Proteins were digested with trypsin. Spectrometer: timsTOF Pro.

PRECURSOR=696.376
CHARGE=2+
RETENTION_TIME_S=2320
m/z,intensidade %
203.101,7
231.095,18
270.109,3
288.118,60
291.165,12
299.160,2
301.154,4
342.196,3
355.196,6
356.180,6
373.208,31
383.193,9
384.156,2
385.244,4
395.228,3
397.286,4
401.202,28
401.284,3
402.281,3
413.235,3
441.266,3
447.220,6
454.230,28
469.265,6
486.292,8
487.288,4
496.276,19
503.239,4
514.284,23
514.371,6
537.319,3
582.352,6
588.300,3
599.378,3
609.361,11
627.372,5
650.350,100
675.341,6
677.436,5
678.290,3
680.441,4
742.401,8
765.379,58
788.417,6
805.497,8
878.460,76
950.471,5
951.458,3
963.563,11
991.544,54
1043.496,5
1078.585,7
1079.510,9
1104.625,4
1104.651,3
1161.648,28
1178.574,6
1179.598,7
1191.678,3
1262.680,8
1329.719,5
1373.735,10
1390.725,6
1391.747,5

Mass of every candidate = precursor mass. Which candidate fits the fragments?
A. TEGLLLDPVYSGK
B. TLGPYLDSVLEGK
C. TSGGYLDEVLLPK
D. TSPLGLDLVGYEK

Selected: A, TEGLLLDPVYSGK.

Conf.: 0.99
Identified fragments:
| m/z | ion |
|---|---|
| 203.101 | a2 |
| 231.095 | b2 |
| 270.109 | b3-H2O |
| 288.118 | b3 |
| 291.165 | y3 |
| 373.208 | a4 |
| 383.193 | y7^2 |
| 401.202 | b4 |
| 447.220 | internal PVYS |
| 454.230 | y4 |
| 486.292 | a5 |
| 496.276 | y9^2 |
| 514.284 | b5 |
| 599.378 | a6 |
| 609.361 | b6-H2O |
| 627.372 | b6 |
| 650.350 | y6 |
| 742.401 | b7 |
| 765.379 | y7 |
| 878.460 | y8 |
| 991.544 | y9 |
| 1104.625 | y10 |
| 1161.648 | y11 |
| 1391.747 | precursor |